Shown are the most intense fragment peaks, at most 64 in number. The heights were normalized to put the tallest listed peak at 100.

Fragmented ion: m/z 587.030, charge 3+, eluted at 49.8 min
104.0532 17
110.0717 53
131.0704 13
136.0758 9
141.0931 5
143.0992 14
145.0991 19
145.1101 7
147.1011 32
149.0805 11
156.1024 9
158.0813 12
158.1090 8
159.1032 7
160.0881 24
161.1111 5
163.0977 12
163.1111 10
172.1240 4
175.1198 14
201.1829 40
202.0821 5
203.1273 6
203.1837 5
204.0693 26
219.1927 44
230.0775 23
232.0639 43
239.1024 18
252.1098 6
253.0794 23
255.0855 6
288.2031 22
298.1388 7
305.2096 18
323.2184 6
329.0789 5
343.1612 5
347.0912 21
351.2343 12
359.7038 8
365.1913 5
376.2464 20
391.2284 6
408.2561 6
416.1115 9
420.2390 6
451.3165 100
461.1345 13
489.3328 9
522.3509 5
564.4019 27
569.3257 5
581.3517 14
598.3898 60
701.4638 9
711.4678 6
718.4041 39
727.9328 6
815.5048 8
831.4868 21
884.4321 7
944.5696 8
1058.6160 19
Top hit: [iTRAQ8plex]-ALNDLLNHIK[iTRAQ8plex]
Probability correct: 99%
Molecular formula: C65[13C]14H135N21[15N]2O21
Intensity explained: 34%
Bonds covered: 8 of 9
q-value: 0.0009
Source protein: Talin-1 (C7M84_017128, A0A423SL60)
Organism: Penaeus vannamei
Measured neutral mass: 1758.068 Da
Order not shown by the fragments: N3-D4
Interpreted peaks:
451.32	y(1)
110.07	imm(H)
718.40	b(4)
564.40	y(2)
831.49	b(5)
376.25	b(1)
1058.62	b(7)
581.35	parent-NH3+++
351.23	y(3)++
701.46	y(3)
489.33	b(2)
944.57	b(6)
815.50	y(4)
408.26	y(4)++
343.16	internal LND
365.19	internal LNH

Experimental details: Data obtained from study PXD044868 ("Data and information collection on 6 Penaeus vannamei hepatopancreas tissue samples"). Source species: Penaeus vannamei. Enzyme: trypsin. These spectra were measured on Q Exactive HF.